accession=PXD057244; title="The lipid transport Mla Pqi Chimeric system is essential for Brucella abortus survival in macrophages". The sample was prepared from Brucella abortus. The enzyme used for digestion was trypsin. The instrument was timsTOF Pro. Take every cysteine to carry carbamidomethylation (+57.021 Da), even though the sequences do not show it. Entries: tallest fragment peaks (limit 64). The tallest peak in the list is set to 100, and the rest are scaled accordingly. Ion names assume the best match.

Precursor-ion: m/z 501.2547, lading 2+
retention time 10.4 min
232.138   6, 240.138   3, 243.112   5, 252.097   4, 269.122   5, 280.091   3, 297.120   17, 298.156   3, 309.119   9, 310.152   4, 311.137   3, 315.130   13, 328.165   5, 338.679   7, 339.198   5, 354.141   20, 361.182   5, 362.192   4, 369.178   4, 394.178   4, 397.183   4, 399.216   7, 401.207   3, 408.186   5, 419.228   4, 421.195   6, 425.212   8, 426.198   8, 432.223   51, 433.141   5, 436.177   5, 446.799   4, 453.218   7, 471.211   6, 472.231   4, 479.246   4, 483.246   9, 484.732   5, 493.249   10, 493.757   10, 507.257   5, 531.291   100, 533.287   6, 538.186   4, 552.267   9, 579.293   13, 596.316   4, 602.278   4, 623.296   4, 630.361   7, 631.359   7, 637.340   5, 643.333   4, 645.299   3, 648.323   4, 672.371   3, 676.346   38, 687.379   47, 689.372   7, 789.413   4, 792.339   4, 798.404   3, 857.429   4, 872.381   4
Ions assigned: y2 232.138 | b3-H2O 297.120 | b3 315.130 | b4-H2O 354.141 | y3 361.182 | y8-H2O^2 399.216 | y4 432.223 | b5 471.211 | y5 531.291 | b6-H2O 552.267 | y6 630.361 | y7 687.379 | y8-NH3 798.404
Top hit: EGQGVVAEGR (0.99)
Intensity explained: 49%
Cleavages seen: 6 of 9
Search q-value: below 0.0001